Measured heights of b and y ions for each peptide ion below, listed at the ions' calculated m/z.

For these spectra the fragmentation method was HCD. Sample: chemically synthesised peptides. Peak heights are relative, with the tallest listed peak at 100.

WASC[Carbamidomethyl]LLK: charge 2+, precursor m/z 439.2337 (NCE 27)
(147.113, 14.0) <y1>
(258.124, 10.0) <b2>
(260.197, 9.0) <y2>
(345.156, 1.0) <b3>
(373.281, 4.0) <y3>
(533.312, 15.0) <y4>
(618.270, 1.0) <b5>
(620.344, 65.0) <y5>
(691.381, 100.0) <y6>

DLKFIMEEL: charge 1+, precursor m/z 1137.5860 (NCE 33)
(132.102, 2.0) <y1>
(229.118, 3.0) <b2>
(357.213, 28.0) <b3>
(390.187, 2.0) <y3>
(504.282, 100.0) <b4>
(617.366, 46.0) <b5>
(634.312, 2.0) <y5>
(748.406, 15.0) <b6>
(877.449, 9.0) <b7>
(909.475, 7.0) <y7>
(1006.491, 9.0) <b8>
(1022.559, 2.0) <y8>

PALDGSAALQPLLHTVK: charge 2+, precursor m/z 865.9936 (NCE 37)
(147.113, 17.0) <y1>
(169.097, 100.0) <b2>
(282.181, 21.0) <b3>
(347.229, 13.0) <y3>
(397.208, 38.0) <b4>
(484.288, 35.0) <y4>
(597.372, 13.0) <y5>
(612.299, 5.0) <b7>
(683.336, 11.0) <b8>
(710.456, 4.0) <y6>
(796.420, 3.0) <b9>
(807.509, 54.0) <y7>
(924.479, 4.0) <b10>
(1048.651, 11.0) <y9>
(1119.688, 13.0) <y10>
(1190.726, 12.0) <y11>
(1334.779, 11.0) <y13>
(1449.806, 4.0) <y14>

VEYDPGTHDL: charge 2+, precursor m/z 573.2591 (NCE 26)
(132.102, 2.0) <y1>
(229.118, 81.0) <b2>
(247.129, 11.0) <y2>
(320.158, 10.0) <y6^2>
(384.188, 20.0) <y3>
(392.182, 7.0) <b3>
(485.235, 2.0) <y4>
(507.209, 10.0) <b4>
(523.725, 1.0) <y9^2>
(542.257, 3.0) <y5>
(639.310, 100.0) <y6>
(754.337, 11.0) <y7>
(1046.443, 13.0) <y9>

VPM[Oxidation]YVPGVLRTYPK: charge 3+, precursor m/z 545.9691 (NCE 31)
(147.113, 4.5) <y1>
(197.128, 9.1) <b2>
(244.166, 22.7) <y2>
(507.227, 18.2) <b4>
(515.806, 100.0) <y9^2>
(565.340, 22.7) <y10^2>
(606.296, 4.5) <b5>
(615.339, 9.1) <b11^2>
(646.872, 36.4) <y11^2>
(696.871, 9.1) <b12^2>
(720.389, 27.3) <y12^2>
(768.916, 13.6) <y13^2>
(1030.604, 40.9) <y9>

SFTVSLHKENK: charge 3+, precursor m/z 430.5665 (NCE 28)
(147.113, 5.0) <y1>
(235.108, 18.0) <b2>
(261.156, 9.0) <y2>
(328.180, 5.0) <y5^2>
(336.155, 2.0) <b3>
(384.722, 2.0) <y6^2>
(390.198, 4.0) <y3>
(428.238, 31.0) <y7^2>
(477.772, 20.0) <y8^2>
(518.293, 9.0) <y4>
(528.296, 100.0) <y9^2>
(572.293, 1.0) <b10^2>
(601.830, 8.0) <y10^2>
(655.352, 11.0) <y5>
(768.436, 4.0) <y6>
(855.468, 25.0) <y7>
(954.537, 1.0) <y8>

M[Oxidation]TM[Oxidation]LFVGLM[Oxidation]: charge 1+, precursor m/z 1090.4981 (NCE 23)
(166.053, 1.0) <y1>
(249.090, 2.0) <b2>
(336.159, 2.0) <y3>
(396.126, 6.0) <b3>
(435.227, 19.0) <y4>
(509.210, 18.0) <b4>
(582.296, 22.0) <y5>
(656.278, 56.0) <b5>
(695.380, 10.0) <y6>
(755.347, 100.0) <b6>
(812.368, 21.0) <b7>
(842.415, 6.0) <y7>
(925.452, 56.0) <b8>

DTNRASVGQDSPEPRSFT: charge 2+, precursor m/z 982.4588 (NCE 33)
(487.226, 12.5) <b4>
(607.320, 100.0) <y5>
(744.363, 6.2) <b7>
(805.880, 12.5) <b15^2>
(833.415, 12.5) <y7>
(874.422, 6.2) <y16^2>
(920.447, 100.0) <y8>
(922.930, 6.2) <b17^2>
(924.945, 93.8) <y17^2>
(929.444, 18.8) <b9>
(1044.470, 93.8) <b10>
(1131.503, 6.2) <b11>
(1220.554, 12.5) <y11>
(1357.598, 25.0) <b13>